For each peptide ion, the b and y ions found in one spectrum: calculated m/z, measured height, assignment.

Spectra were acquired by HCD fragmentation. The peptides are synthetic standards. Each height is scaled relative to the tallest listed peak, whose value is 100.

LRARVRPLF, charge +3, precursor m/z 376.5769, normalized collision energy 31
166.09(100%) y1
249.17(28%) b4^2
270.19(11%) b2
279.17(8%) y2
298.70(6%) b5^2
376.22(11%) y3
376.75(17%) b6^2
394.25(9%) y6^2
425.28(14%) b7^2
429.77(38%) y7^2
481.82(4%) b8^2
497.33(4%) b4
532.32(11%) y4
596.40(8%) b5
631.39(19%) y5

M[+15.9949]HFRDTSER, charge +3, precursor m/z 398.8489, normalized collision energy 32
175.12(70%) y1
382.19(16%) y6^2
391.19(16%) y3
455.72(100%) y7^2
492.24(17%) y4
524.25(33%) y8^2
607.27(13%) y5

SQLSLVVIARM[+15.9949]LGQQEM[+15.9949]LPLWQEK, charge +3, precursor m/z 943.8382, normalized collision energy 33
147.11(9%) y1
216.10(100%) b2
276.16(11%) y2
329.18(29%) b3
404.21(20%) y3
416.21(13%) b4
590.29(21%) y4
628.37(9%) b6
800.43(73%) y6
885.48(8%) b16^2
913.51(14%) y7
995.50(12%) y16^2
1052.04(18%) y17^2
1101.57(21%) y18^2
1151.11(19%) y19^2
1207.65(11%) y20^2
1251.17(17%) y21^2
1307.71(13%) y22^2

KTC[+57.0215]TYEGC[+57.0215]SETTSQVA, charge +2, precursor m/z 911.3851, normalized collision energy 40
189.12(59%) y2
230.15(21%) b2
317.18(20%) y3
390.18(25%) b3
491.23(36%) b4
654.29(65%) b5
659.26(16%) b11^2
783.33(100%) b6
840.36(56%) b7
1000.39(66%) b8
1087.42(43%) b9
1216.46(35%) b10

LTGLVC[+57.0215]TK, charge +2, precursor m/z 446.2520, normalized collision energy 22
147.11(14%) y1
215.14(50%) b2
272.16(4%) b3
385.24(5%) b4
389.71(10%) y7^2
408.19(5%) y3
507.26(21%) y4
677.37(100%) y6
778.41(34%) y7

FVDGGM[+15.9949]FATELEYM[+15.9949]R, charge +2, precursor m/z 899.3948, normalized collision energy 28
175.12(33%) y1
247.14(43%) b2
322.15(16%) y2
362.17(26%) b3
419.19(4%) b4
476.21(4%) b5
485.22(47%) y3
614.26(41%) y4
623.25(18%) b6
661.79(3%) y10^2
727.34(44%) y5
770.32(7%) b7
841.35(6%) b8
856.39(43%) y6
957.43(100%) y7
1028.47(76%) y8
1071.45(3%) b10
1175.54(59%) y9
1322.58(8%) y10
1379.60(10%) y11
1436.62(12%) y12
1551.65(24%) y13

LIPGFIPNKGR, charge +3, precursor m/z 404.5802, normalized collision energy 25
175.12(1%) y1
180.62(1%) y3^2
227.18(12%) b2
232.14(3%) y2
237.64(1%) y4^2
286.17(5%) y5^2
342.71(2%) y6^2
360.24(2%) y3
416.25(4%) y7^2
444.76(15%) y8^2
474.28(2%) y4
493.28(100%) y9^2
549.82(1%) y10^2
571.33(46%) y5
684.42(5%) y6
831.48(3%) y7
888.51(5%) y8

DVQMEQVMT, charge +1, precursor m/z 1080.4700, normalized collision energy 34
215.10(24%) b2
251.11(4%) y2
343.16(100%) b3
350.17(1%) y3
474.20(25%) b4
478.23(1%) y4
603.24(24%) b5
731.30(9%) b6
830.37(7%) b7
961.41(1%) b8

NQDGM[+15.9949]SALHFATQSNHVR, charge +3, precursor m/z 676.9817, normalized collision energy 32
175.12(23%) y1
243.11(27%) b2
274.19(4%) y2
358.14(4%) b3
421.22(4%) y7^2
525.29(5%) y4
530.27(6%) y9^2
598.80(55%) y10^2
612.32(33%) y5
655.34(26%) y11^2
690.86(15%) y12^2
734.38(40%) y13^2
740.38(22%) y6
807.89(15%) y14^2
836.40(48%) y15^2
841.43(52%) y7
893.92(100%) y16^2
912.46(55%) y8
1059.53(66%) y9
1196.59(32%) y10

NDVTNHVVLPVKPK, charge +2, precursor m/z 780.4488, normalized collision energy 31
147.11(16%) y1
230.08(10%) b2
244.17(100%) y2
329.15(10%) b3
372.26(15%) y3
430.19(2%) b4
568.38(31%) y5
616.38(7%) y11^2
665.91(8%) y12^2
681.30(21%) b6
681.47(10%) y6
707.40(3%) b13^2
879.43(32%) b8
879.60(10%) y8
992.52(59%) b9
1016.66(9%) y9
1089.57(3%) b10
1130.70(7%) y10
1188.64(21%) b11
1231.75(9%) y11
1316.73(17%) b12

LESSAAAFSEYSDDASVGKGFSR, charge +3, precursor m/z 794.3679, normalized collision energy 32
243.13(100%) b2
466.24(31%) y4
594.34(22%) y5
613.29(27%) y12^2
651.36(38%) y6
694.83(35%) y13^2
802.86(66%) y15^2
876.40(89%) y16^2
911.92(47%) y17^2
947.43(88%) y18^2
1023.52(36%) y10
1069.98(54%) y21^2
1134.51(20%) y22^2
1225.58(54%) y12
1388.64(30%) y13

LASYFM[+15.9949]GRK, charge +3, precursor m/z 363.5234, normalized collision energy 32
147.11(11%) y1
185.13(19%) b2
254.14(7%) y4^2
272.16(1%) b3
303.21(2%) y2
327.67(40%) y5^2
360.24(59%) y3
409.20(24%) y6^2
452.72(22%) y7^2
488.24(6%) y8^2
507.27(62%) y4
654.34(100%) y5
817.40(17%) y6
904.43(5%) y7

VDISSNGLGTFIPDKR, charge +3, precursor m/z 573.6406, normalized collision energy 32
152.11(1%) y2^2
175.12(23%) y1
215.10(55%) b2
258.15(7%) y4^2
303.21(100%) y2
328.19(7%) b3
388.23(2%) y6^2
415.22(5%) b4
418.24(5%) y3
438.75(3%) y7^2
467.26(9%) y8^2
515.29(100%) y4
523.80(6%) y9^2
552.31(17%) y10^2
609.34(17%) y11^2
628.38(23%) y5
652.85(34%) y12^2
673.32(2%) b7
696.37(93%) y13^2
752.91(42%) y14^2
775.45(34%) y6
786.40(1%) b8
810.42(34%) y15^2
843.42(2%) b9
876.49(21%) y7
933.52(86%) y8
1046.60(10%) y9
1103.62(15%) y10
1217.66(4%) y11
1304.70(3%) y12
1391.73(3%) y13

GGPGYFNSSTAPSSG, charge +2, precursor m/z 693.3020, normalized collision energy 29
163.07(20%) y2
212.10(2%) b3
250.10(8%) y3
269.12(4%) b4
347.16(100%) y4
418.19(11%) y5
432.19(11%) b5
579.26(9%) b6
780.33(2%) b8
968.41(2%) b10
1039.45(11%) b11